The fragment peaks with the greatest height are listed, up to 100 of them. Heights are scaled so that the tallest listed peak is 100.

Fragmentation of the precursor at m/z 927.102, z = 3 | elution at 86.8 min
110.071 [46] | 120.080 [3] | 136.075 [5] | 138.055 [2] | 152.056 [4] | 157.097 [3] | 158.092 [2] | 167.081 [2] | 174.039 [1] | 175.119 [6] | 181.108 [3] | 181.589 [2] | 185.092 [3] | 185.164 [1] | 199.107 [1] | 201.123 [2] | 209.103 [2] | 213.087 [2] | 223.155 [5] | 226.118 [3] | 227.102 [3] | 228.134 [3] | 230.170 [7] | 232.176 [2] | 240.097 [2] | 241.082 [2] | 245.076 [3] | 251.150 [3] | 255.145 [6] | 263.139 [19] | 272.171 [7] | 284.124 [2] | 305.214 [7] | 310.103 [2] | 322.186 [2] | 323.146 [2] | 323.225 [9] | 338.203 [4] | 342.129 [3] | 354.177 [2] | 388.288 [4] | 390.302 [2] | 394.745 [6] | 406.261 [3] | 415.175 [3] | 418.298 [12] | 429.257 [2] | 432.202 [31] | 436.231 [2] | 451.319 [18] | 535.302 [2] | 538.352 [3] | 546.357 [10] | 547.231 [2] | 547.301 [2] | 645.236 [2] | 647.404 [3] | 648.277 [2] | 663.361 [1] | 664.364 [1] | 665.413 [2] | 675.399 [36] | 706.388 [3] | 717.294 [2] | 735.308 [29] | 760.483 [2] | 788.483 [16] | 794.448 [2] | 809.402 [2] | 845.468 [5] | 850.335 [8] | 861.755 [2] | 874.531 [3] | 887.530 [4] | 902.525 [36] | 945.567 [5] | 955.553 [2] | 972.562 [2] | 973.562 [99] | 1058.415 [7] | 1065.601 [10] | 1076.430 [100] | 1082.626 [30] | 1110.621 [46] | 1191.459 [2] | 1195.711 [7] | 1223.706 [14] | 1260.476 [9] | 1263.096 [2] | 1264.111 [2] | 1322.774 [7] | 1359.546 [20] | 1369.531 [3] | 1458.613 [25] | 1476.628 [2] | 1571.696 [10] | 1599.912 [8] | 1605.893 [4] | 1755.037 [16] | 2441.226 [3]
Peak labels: y9 = 1076.430, b6 = 973.562, imm H = 110.071, b7 = 1110.621, b5 = 902.525, b3 = 675.399, y3 = 432.202, a7 = 1082.626, y6 = 735.308, y13-H3PO4 = 1458.613, y12-H3PO4 = 1359.546, b4 = 788.483, b8 = 1223.706, b1 = 418.298, b2 = 546.357, y14-H3PO4 = 1571.696, y11-H3PO4 = 1260.476, y7 = 850.335, b9 = 1322.774, tag ion = 305.214, y9-H2O = 1058.415, a8 = 1195.711, y2 = 272.171, y1 = 175.119, y2-NH3 = 255.145, internal HI-CO = 223.155, a6 = 945.567, b12-H3PO4 = 1605.893, internal AH-CO = 181.108, internal DP-CO = 185.092, y3-NH3 = 415.175, internal LN = 228.134, internal PE = 227.102, a3 = 647.404, internal DPE = 342.129, internal ED = 245.076, a5 = 874.531, internal HI = 251.150, a1 = 390.302, y4 = 547.231, internal AHI = 322.186, a4 = 760.483, b6-H2O = 955.553, internal NAH = 323.146, y5 = 648.277, internal LNAH = 436.231, internal DP = 213.087, internal AH = 209.103, y6-H2O = 717.294, y1-NH3 = 158.092, b7-NH3^2+ = 547.301, y10 = 1191.459, internal PEDSTD = 645.236, internal PE-CO = 199.107
Putative peptide: (tmtpro)-LQELNAHIVVS(ph)DPEDSTDC(cam)PR
How sure: 0.99
Lower-ranked matches: none in contention
PTMs: a TMTpro tag on the N-terminus, phosphorylation on S11 and carbamidomethylation on C19
Chemical formula: C107[13C]7H185N30[15N]2O44PS
Source protein: Serine/threonine-protein kinase N2 (Pkn2, Q8BWW9)
Location: 100-120
Neutral mass: 2778.284 Da

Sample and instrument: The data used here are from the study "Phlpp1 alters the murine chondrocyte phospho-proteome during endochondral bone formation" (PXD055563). The sample derives from Mus musculus. Experimental condition: material: chondrocytes; extract: phosphopeptide enriched (Fe-NTA); fraction: 05. Cleaved with trypsin. Instrument for these spectra: Orbitrap Fusion Lumos.